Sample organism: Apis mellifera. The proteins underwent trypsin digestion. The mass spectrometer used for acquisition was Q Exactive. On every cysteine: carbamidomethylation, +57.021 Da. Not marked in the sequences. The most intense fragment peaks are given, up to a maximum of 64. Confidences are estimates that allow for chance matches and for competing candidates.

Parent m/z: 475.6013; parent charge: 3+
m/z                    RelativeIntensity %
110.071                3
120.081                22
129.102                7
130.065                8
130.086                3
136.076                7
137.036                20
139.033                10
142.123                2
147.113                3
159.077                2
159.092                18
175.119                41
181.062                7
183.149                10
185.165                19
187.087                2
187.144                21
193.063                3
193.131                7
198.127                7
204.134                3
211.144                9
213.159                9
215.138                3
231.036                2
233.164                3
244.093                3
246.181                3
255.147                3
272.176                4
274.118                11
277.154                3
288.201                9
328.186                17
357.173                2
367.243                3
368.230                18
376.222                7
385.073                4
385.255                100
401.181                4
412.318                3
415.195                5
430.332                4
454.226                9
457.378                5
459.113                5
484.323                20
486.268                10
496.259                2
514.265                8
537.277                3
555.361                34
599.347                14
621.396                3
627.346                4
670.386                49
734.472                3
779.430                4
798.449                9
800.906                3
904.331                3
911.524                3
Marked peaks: y3 385.255; y6 670.386; y1 175.119; y5 555.361; y4 484.323; a2 185.165; y3-NH3 368.230; imm(W) 159.092; b3 328.186; a4 486.268; internal PL-CO 183.149; y7 798.449; b2 213.159; internal PL 211.144; y2 288.201; b4 514.265; y3^2 193.131; internal DWL 415.195; internal VDW 401.181; b5 627.346; internal QD 244.093; y3-H2O 367.243; y8 911.524; internal LQD 357.173; b4-H2O 496.259
Rank 1: IVDWLQDAVPLR 0.99
Chemical formula: C66H105N17O18
Theoretical neutral mass: 1423.7823 Da
Share of listed intensity explained: 64%
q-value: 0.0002
Protein match: Alpha-tocopherol transfer protein isoform X1 (408361, A0A7M7GTT6)
Residues: 240-251
Protein's organism: Apis mellifera
Measured neutral mass: 1423.782 Da
Order not fixed by the main ion series: I1-V2